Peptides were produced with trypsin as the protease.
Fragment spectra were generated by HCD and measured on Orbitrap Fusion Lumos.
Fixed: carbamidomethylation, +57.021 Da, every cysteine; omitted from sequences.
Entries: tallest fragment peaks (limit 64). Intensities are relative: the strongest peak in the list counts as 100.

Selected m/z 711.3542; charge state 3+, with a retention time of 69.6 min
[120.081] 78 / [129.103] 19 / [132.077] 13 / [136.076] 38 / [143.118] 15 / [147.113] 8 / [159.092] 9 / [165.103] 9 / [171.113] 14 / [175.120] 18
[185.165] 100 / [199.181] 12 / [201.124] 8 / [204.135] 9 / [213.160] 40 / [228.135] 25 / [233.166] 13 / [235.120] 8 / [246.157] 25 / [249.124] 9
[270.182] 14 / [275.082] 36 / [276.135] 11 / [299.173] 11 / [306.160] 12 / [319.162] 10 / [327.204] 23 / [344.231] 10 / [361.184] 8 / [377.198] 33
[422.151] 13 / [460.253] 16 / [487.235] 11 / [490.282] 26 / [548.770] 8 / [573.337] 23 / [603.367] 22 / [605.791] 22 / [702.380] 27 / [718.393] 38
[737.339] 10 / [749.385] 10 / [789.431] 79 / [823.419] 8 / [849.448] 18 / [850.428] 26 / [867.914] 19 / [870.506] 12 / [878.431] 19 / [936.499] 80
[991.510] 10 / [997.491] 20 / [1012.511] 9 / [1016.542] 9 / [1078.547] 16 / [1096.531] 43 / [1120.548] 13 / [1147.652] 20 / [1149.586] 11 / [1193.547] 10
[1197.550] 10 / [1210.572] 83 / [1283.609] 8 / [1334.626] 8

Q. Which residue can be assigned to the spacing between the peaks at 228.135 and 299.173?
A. The residue matching the gap of 71.038 is alanine (A), residue mass 71.037.

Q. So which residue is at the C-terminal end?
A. The residue is arginine (R).

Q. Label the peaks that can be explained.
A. 120.081 Imm-F | 136.076 Imm-Y | 175.120 y1 | 228.135 b2 | 246.157 y2 | 299.173 b3 | 361.184 y3 | 460.253 y4 | 573.337 y5 | 702.380 y6 | 849.448 y7 | 867.914 y14²⁺ | 991.510 b9 | 1012.511 y8 | 1120.548 b10 | 1283.609 b11

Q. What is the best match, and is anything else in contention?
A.
- INAVPHMEVEYFEIVDAR (prob. 99%)
Likely also present: VINCFADIIAMR, charge 2, m/z 711.87; its peaks: 213.160 b2 | 306.160 y2 | 327.204 b3 | 377.198 y3 | 487.235 b4 | 490.282 y4 | 603.367 y5 | 718.393 y6 | 789.431 y7 | 936.499 y8 | 1096.531 y9 | 1210.572 y10